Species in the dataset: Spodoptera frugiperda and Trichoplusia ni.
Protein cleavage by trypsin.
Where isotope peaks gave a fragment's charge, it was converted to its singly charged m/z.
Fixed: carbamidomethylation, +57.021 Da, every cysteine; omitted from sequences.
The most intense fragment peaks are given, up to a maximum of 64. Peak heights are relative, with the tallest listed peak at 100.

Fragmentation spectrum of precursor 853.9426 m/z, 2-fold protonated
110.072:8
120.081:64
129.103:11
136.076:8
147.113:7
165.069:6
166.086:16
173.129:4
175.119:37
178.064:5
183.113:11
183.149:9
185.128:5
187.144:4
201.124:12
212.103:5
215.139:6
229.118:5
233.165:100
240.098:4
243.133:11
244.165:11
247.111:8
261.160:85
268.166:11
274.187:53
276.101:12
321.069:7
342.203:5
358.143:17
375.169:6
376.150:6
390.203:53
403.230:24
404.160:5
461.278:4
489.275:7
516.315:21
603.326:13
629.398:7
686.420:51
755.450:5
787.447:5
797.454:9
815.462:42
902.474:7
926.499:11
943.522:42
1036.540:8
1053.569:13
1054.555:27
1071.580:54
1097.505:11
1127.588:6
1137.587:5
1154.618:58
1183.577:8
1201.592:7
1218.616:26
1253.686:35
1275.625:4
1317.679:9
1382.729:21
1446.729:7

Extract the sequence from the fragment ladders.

For the precursor at m/z 853.9426 in charge state 2+, the neutral mass is 1705.871 Da.

Beginning at water plus a proton (19.018), read the y ions from the C-terminus:
y1 175.119: +156.101 = R
y2 274.187: +99.068 = V
y3 403.230: +129.043 = E
y4 516.315: +113.085 = L/I
y5 629.398: +113.083 = L/I
y6 686.420: +57.022 = G
y7 815.462: +129.042 = E
y8 943.522: +128.060 = Q
y9 1071.580: +128.058 = Q
y10 1218.616: +147.036 = M(+15.99)
y11 1317.679: +99.063 = V
y12 1446.729: +129.050 = E
From the last y ion up to MH+: 260.15 = a gap consistent with F + L/I

With a proton (1.007) as the starting point, the b ladder from the N-terminus reads:
b2 261.160: +260.153 = a gap consistent with F + L/I
b3 390.203: +129.043 = E
b4 489.275: +99.072 = V

That gives {260.153}EVM[Oxidation]QQEGLLEVR; these steps do not settle the rest. Read L as L or I.

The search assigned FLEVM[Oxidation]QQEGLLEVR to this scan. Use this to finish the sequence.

Gap 260.153 -> FL (260.152)
Peptide mass: 1705.871 Da (calculated).

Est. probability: 0.99
Peak labels:
- imm F, 120.081
- y1, 175.119
- int. EV-CO, 201.124
- int. LE-CO, 215.139
- int. EV, 229.118
- a2, 233.165
- int. LE, 243.133
- int. VM[Oxidation], 247.111
- b2, 261.160
- y2, 274.187
- int. M[Oxidation]Q, 276.101
- int. LEV, 342.203
- int. VM[Oxidation]Q, 375.169
- b3, 390.203
- y3, 403.230
- int. M[Oxidation]QQ, 404.160
- a4, 461.278
- b4, 489.275
- y4, 516.315
- y5, 629.398
- y6, 686.420
- y7-H2O, 797.454
- y7, 815.462
- y8-NH3, 926.499
- y8, 943.522
- y9-H2O, 1053.569
- y9-NH3, 1054.555
- y9, 1071.580
- y10-CH4SO, 1154.618
- y10-NH3, 1201.592
- y10, 1218.616
- y11-CH4SO, 1253.686
- y11, 1317.679
- y12-CH4SO, 1382.729
- y12, 1446.729